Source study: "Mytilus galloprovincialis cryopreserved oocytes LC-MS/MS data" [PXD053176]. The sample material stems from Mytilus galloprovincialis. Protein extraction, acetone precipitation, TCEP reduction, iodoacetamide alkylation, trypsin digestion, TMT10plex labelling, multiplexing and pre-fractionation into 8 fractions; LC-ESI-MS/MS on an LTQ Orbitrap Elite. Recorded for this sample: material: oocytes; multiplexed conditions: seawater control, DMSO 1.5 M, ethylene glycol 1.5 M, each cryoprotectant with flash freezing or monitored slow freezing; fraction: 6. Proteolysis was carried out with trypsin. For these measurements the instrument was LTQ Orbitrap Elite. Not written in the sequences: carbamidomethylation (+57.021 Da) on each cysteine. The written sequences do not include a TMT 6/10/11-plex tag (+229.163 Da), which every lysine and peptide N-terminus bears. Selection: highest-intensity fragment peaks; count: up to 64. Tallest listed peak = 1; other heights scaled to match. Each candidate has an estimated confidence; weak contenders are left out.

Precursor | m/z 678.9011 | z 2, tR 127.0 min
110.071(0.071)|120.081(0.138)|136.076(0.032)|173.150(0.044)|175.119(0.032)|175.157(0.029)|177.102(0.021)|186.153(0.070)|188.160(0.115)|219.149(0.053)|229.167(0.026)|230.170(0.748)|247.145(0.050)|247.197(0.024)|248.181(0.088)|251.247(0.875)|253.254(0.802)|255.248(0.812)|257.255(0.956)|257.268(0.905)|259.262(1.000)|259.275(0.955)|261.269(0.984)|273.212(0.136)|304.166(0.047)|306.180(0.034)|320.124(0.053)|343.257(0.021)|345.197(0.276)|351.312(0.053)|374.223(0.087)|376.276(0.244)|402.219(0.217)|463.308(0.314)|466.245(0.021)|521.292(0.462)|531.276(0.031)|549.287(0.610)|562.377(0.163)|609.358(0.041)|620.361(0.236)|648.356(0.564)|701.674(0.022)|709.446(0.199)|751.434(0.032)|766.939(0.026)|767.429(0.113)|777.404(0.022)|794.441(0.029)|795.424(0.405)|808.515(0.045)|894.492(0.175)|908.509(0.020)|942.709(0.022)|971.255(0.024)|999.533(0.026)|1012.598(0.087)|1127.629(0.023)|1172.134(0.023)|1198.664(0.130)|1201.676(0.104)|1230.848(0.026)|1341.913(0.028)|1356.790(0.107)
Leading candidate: DGFVFVSK (confidence 99%)
Chemical formula: C59[13C]8H103N11[15N]2O16 | Error: +1.6 ppm | Bonds covered: 7 of 7 | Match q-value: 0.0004 | From protein: Cation-dependent mannose-6-phosphate receptor (MGAL_10B022911, A0A8B6E012)
Fragment annotation:
y1: 376.276
y2: 463.308
y3: 562.377
y4: 709.446
y5: 808.515
y7: 1012.598
b1: 345.197
b2: 402.219
b3: 549.287
b4: 648.356
b5: 795.424
b6: 894.492
b3-18: 531.276
a2: 374.223
a3: 521.292
a4: 620.361
a5: 767.429
prec: 1356.790
int GFV: 304.166
imm(F): 120.081
tag ion: 230.170